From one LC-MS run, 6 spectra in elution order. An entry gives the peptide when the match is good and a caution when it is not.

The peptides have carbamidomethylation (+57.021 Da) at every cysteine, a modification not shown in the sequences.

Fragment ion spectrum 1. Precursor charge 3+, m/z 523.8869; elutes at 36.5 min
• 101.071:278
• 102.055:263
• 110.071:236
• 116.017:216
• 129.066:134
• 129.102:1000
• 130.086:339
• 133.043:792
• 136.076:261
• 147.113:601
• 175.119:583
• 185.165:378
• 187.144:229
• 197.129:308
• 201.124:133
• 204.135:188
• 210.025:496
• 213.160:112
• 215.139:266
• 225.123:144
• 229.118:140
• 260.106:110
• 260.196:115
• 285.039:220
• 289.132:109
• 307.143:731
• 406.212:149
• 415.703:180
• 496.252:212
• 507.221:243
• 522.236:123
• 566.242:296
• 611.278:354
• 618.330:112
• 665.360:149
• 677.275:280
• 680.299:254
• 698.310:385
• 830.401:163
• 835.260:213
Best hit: ELDRN[Deamidated]SCQCVCK, moderate, 80% / ELDRNSCQ[Deamidated]CVCK, very low, 5%
Measured neutral mass: 1568.639 Da
Annotation (best match): imm(Q) (101.071), a1 (102.055), y1-H2O (129.102), y1-NH3 (130.086), imm(C(cam)) (133.043), y1 (147.113), a2 (215.139), b2-H2O (225.123), y2-H2O (289.132), y2 (307.143), y3 (406.212), b4-H2O (496.252), y4 (566.242), b5-H2O (611.278), y5-NH3 (677.275), b6-H2O (698.310)

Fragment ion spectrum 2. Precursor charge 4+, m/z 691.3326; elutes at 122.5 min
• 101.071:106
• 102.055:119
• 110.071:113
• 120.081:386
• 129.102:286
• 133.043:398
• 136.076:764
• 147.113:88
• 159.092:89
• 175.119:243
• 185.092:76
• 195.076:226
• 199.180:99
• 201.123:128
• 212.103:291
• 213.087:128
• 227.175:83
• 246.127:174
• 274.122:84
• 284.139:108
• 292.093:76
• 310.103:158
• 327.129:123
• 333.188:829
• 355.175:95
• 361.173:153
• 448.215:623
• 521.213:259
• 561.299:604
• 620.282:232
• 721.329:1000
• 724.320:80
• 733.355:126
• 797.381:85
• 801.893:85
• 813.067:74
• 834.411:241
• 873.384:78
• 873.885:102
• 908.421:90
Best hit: NPDPWAKN[Deamidated]LNEKDYELLCLDGTR, low, 45% / NPDPWAKNLN[Deamidated]EKDYELLCLDGTR, low, 40% / N[Deamidated]PDPWAKNLNEKDYELLCLDGTR, very low, 5%
Measured neutral mass: 2761.301 Da
Annotation (best match): imm(E) (102.055), imm(C(cam)) (133.043), imm(Y) (136.076), imm(W) (159.092), y1 (175.119), int PD-CO (185.092), b2-NH3 (195.076), int LL-CO (199.180), b2 (212.103), int PD (213.087), int LL (227.175), int LC-CO (246.127), int LC (274.122), int PW (284.139), b3-NH3 (310.103), b3 (327.129), y3 (333.188), int PWA (355.175), y4 (448.215), y5 (561.299), y6 (721.329), y12-NH3^2 (733.355), y13-H2O^2 (797.381), y7 (834.411)

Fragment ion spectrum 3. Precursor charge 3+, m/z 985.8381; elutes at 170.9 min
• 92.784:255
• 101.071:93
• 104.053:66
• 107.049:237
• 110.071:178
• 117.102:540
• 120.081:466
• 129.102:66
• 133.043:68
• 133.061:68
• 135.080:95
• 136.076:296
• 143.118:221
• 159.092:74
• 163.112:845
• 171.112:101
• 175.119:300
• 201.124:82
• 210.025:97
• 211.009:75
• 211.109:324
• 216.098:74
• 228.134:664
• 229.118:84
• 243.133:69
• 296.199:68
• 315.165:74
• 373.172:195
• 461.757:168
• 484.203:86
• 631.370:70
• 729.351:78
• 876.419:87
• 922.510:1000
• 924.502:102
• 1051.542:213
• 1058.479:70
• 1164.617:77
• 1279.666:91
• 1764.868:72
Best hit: VQSGLDLFSMLLEQNDLEPGHTELLR via the M+1 peak, high, 90%
Explained intensity: 57%; Measured neutral mass: 2954.492 Da (M+1 peak); Order not fixed by the main ion series: V1-Q2, G4-N15, D16-L17, P19-H21, T22-L25
Annotation: imm(Q) (101.071), imm(M) (104.053), imm(H) (110.071), imm(F) (120.081), int GL-CO (143.118), int GL (171.112), y1 (175.119), int LD-CO (201.124), b2-NH3 (211.109), int QS (216.098), b2 (228.134), int LD (229.118), int LE (243.133), b3 (315.165), int SGLD (373.172), y8^2 (461.757), y5 (631.370), y8 (922.510), y9 (1051.542), y11 (1279.666)

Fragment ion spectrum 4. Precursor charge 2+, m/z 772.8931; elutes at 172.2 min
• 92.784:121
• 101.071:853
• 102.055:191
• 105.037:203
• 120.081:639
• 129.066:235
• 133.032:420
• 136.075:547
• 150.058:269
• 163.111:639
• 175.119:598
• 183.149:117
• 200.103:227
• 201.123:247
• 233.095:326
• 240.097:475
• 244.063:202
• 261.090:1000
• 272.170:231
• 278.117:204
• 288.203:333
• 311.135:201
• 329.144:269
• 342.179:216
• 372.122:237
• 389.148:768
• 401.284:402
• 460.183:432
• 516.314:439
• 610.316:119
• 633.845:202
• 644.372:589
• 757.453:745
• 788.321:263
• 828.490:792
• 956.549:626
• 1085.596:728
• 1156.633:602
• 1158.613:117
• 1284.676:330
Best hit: MQ[Deamidated]QAEQALQDILR, very high, 99%
Precursor mass error: +3.4 ppm; Explained intensity: 69%; Measured neutral mass: 1543.772 Da; Order not fixed by the main ion series: M1-Q2
Annotation: imm(Q) (101.071), imm(E) (102.055), y1 (175.119), int QA (200.103), a2 (233.095), b2-NH3 (244.063), b2 (261.090), y2 (288.203), int Q[Deamidated]QA (329.144), b3-NH3 (372.122), b3 (389.148), y3 (401.284), b4 (460.183), y4 (516.314), y11-H2O^2 (633.845), y5 (644.372), y6 (757.453), b7 (788.321), y7 (828.490), y8 (956.549), y9 (1085.596), y10 (1156.633), y11 (1284.676)

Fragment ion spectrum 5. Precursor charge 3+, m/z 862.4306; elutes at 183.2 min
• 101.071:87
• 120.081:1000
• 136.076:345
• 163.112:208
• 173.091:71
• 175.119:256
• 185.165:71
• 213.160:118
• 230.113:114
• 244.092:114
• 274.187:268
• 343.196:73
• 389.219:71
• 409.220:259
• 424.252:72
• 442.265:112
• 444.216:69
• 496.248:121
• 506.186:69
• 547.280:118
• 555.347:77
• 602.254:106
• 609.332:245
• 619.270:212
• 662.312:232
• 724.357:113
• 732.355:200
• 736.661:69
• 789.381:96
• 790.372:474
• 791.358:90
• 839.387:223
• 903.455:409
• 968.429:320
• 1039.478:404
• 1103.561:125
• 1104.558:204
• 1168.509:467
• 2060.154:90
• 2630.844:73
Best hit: VLTQIGTSIQDFIEAEDDLSSFR via the M+1 peak, high, 90%
Explained intensity: 54%; Measured neutral mass: 2584.270 Da (M+1 peak); Order not fixed by the main ion series: V1-L2, T3-Q4, G6-I13, S21-F22
Annotation: imm(Q) (101.071), imm(F) (120.081), y1 (175.119), a2 (185.165), b2 (213.160), int TQ (230.113), int QD (244.092), int LTQ (343.196), y3 (409.220), b4-H2O (424.252), b4 (442.265), y4 (496.248), b5 (555.347), y5 (609.332), y6 (724.357), y7 (839.387), y8 (968.429), y9 (1039.478), y10 (1168.509)

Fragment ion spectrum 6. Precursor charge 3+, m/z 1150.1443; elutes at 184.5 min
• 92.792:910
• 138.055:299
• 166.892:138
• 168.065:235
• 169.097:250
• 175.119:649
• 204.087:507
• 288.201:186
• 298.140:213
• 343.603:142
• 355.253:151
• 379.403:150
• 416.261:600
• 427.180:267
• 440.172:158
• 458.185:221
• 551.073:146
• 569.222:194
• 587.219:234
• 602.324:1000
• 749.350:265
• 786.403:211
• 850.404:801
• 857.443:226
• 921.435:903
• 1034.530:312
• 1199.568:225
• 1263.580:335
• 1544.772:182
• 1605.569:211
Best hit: DSSPAEECDDCDSCVMTLLNDLATM[Oxidation]GEQLR, high, 90%
Precursor mass error: +6.7 ppm; Explained intensity: 68%; Measured neutral mass: 3447.411 Da; Order not fixed by the main ion series: D1-A5, E7-L19, N20-D21, G26-E27
Annotation: int PA (169.097), y1 (175.119), y2 (288.201), int PAE (298.140), y3 (416.261), int PAEE (427.180), b5-H2O (440.172), b5 (458.185), b6-H2O (569.222), b6 (587.219), y5 (602.324), y6 (749.350), y7-CH4SO (786.403), y7 (850.404), y8-CH4SO (857.443), y8 (921.435), y9 (1034.530), y11 (1263.580)

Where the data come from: The origin of the sample is Homo sapiens. Digestion: trypsin. Fragmented by HCD.